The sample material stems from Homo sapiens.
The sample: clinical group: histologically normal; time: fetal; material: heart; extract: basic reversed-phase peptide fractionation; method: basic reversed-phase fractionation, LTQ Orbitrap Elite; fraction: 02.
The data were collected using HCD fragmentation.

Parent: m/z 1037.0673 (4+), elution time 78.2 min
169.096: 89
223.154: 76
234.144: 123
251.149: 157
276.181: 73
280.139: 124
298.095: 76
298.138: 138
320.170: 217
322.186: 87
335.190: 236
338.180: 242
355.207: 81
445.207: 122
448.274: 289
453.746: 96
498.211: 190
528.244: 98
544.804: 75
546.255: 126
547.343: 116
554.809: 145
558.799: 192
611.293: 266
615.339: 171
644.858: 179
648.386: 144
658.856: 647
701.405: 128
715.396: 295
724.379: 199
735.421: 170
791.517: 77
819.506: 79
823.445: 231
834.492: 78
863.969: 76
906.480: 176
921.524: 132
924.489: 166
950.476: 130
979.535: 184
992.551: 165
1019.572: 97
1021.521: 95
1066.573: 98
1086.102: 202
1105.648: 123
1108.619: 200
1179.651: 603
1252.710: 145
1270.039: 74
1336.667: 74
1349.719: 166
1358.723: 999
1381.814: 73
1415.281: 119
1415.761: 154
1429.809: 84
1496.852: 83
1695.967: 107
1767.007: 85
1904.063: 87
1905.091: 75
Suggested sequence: LSHC[Carbamidomethyl]LLVTLAAHLPAEFTPAVHASLDKFLASVSTVLTSK
Probability correct: 99%
Also possible: nothing close
Modifications: carbamidomethylation on C4 | Calculated mass: 4144.2395 Da | Protein: Hemoglobin subunit alpha (HBA1, P69905) | Organism: Homo sapiens | Observed mass: 4144.240 Da | Order taken from the database: L1-H3, L9-A10, P14-E16, F17-T18, P19-V21, S24-K27, S38-K39
Ion assignments:
- 169.10: internal PA
- 223.15: internal HL-CO
- 234.14: y2
- 251.15: internal HL
- 280.14: internal AAH
- 298.10: internal HC[Carbamidomethyl]
- 298.14: internal PAE
- 320.17: b3-H2O
- 322.19: internal AHL
- 335.19: y3
- 338.18: b3
- 445.21: internal PAEF
- 448.27: y4
- 453.75: b8-H2O^2
- 498.21: b4
- 544.80: y11-NH3^2
- 546.26: internal PAEFT
- 547.34: y5
- 554.81: b10^2
- 611.29: b5
- 648.39: y6
- 658.86: b12^2
- 715.40: b13^2
- 724.38: b6
- 735.42: y7
- 823.45: b7
- 834.49: y8
- 863.97: b16^2
- 906.48: b8-H2O
- 921.52: y9
- 924.49: b8
- 992.55: y10
- 1019.57: b9-H2O
- 1086.10: y21^2
- 1105.65: y11
- 1108.62: b10
- 1179.65: b11
- 1252.71: y12
- 1270.04: y36^3
- 1349.72: y26-H2O^2
- 1358.72: y26^2
- 1415.28: y27^2
- 1429.81: b13
- 1695.97: y16
- 1767.01: y17
- 1904.06: y18